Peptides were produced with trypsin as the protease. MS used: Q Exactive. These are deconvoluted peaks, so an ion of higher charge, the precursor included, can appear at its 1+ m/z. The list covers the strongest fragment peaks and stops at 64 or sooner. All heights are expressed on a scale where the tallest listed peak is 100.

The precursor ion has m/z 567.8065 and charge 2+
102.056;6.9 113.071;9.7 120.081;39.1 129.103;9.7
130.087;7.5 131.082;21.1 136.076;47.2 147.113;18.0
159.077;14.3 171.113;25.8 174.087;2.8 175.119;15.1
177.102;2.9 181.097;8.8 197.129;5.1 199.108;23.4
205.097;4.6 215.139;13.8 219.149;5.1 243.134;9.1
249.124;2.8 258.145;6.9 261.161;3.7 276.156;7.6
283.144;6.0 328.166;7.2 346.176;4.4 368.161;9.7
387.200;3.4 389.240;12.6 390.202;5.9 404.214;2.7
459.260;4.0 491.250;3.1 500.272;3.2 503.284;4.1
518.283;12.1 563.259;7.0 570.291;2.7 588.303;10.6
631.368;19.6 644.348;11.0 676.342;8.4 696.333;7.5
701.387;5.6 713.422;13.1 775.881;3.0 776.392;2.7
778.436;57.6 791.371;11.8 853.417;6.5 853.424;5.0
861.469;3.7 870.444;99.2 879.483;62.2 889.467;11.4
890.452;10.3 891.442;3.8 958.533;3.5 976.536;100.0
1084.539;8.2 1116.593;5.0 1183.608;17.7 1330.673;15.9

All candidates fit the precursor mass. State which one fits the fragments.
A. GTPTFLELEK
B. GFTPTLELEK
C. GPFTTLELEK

Selected: A, GTPTFLELEK.

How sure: 99%
Assignments:
immonium E: 102.056
immonium F: 120.081
y1-H2O: 129.103
y1-NH3: 130.087
a2: 131.082
y1: 147.113
b2: 159.077
int TP-CO: 171.113
int TP-H2O: 181.097
int TP: 199.108
int LE-CO: 215.139
int LE: 243.134
int TF: 249.124
y2-H2O: 258.145
int FL: 261.161
y2: 276.156
int PTF-H2O: 328.166
int PTF: 346.176
y3: 389.240
int FLE: 390.202
int PTFL: 459.260
int TFLE: 491.250
y4-H2O: 500.272
int FLEL: 503.284
y4: 518.283
int PTFLE: 588.303
y5: 631.368
int PTFLEL: 701.387
y6: 778.436
y7-H2O: 861.469
y7: 879.483
y8-H2O: 958.533
y8: 976.536